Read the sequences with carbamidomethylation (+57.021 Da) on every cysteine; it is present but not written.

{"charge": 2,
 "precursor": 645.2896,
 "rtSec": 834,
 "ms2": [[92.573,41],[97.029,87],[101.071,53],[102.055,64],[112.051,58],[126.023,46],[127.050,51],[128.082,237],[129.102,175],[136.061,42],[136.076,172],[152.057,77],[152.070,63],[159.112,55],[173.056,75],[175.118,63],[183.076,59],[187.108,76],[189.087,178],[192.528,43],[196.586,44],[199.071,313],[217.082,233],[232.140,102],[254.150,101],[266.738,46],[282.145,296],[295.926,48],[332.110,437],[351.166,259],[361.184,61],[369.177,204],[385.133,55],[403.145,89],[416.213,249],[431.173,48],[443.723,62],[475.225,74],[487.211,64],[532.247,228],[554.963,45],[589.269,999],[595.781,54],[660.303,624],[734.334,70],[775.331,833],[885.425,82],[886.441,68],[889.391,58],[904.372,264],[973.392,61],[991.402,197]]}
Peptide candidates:
  QAVSEDAGGNEGR - 99%
Modifications: none | Elemental formula: C49H80N18O23 | Calculated monoisotopic mass: 1288.5644 Da | Species: Homo sapiens | Order not shown by the fragments: Q1-V3
What each peak is: 589.269 y6, 775.331 y8, 660.303 y7, 332.110 internal-SED, 199.071 internal-SE-H2O, 282.145 b3-NH3, 904.372 y9, 217.082 internal-SE, 532.247 y5, 369.177 b4-NH3, 991.402 y10, 189.087 internal-SE-CO, 232.140 y2, 403.145 internal-SEDA, 187.108 internal-VS, 475.225 y4, 102.055 immonium E, 175.118 y1, 973.392 y10-H2O, 361.184 y3, 183.076 b2-NH3, 159.112 internal-VS-CO, 101.071 a1, 431.173 internal-VSED

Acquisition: Species sampled: Homo sapiens. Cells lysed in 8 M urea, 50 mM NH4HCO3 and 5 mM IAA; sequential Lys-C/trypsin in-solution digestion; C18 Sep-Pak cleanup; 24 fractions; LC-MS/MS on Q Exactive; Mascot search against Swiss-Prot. Conditions of this sample: run type: fraction series; strain: Hep3B; material: cells; health: hepatocellular carcinoma; method: Q Exactive, data-dependent LC-MS/MS; fraction: fraction 3. The method of fragmentation was HCD.